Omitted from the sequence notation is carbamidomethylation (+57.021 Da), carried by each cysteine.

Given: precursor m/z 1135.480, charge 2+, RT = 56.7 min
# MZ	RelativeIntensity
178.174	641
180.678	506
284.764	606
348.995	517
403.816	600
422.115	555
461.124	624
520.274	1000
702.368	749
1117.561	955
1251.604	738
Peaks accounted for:
y6: 702.368
y10: 1251.604
Proposed peptide: VCDEPSSEDPHEWPEDITK
Assignment confidence: weak
Precursor neutral mass: 2268.945 Da

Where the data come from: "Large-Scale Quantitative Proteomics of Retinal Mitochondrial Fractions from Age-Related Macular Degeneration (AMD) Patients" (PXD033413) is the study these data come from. Organism(s): Homo sapiens. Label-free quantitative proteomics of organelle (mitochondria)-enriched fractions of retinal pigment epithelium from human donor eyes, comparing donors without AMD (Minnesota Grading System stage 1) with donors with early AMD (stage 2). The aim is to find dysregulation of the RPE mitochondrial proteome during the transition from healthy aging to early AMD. The sample: material: retinal pigment epithelium, organelle-enriched fraction; clinical group: early AMD (Minnesota Grading System stage 2). The peptides come from proteins digested with trypsin. The instrument was Orbitrap Fusion Lumos.